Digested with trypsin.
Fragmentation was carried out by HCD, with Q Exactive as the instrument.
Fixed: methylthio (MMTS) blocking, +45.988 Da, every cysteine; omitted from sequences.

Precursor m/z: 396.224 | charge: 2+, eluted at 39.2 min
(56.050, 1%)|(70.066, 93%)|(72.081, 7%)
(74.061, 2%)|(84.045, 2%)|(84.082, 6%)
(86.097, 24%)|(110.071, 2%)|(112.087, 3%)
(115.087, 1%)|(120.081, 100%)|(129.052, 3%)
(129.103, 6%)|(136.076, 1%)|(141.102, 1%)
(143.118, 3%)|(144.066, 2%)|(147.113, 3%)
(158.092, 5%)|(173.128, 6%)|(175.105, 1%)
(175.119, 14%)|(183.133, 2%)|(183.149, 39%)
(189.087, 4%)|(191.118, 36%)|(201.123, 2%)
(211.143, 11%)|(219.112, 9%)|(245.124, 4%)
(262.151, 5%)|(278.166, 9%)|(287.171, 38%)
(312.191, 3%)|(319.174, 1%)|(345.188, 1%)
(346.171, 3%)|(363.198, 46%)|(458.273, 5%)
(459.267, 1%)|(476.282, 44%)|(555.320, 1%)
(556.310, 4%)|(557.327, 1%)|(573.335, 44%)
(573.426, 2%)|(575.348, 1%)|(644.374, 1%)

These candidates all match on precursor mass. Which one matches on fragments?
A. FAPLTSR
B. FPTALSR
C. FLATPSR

A, that is, FAPLTSR.

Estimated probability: 99%
Peaks accounted for: 175.119 is y1, 262.151 is y2, 363.198 is y3, 476.282 is y4, 573.335 is y5, 287.171 is y5++, 644.374 is y6, 219.112 is b2, 158.092 is y1-NH3, 245.124 is y2-NH3, 345.188 is y3-H2O, 346.171 is y3-NH3, 458.273 is y4-H2O, 555.320 is y5-H2O, 556.310 is y5-NH3, 278.166 is y5-H2O++, 191.118 is a2, 183.149 is int. PL-CO, 189.087 is int. TS, 211.143 is int. PL, 312.191 is int. PLT, 70.066 is immonium P, 74.061 is immonium T, 86.097 is immonium L/I, 112.087 is immonium R-NH3, 120.081 is immonium F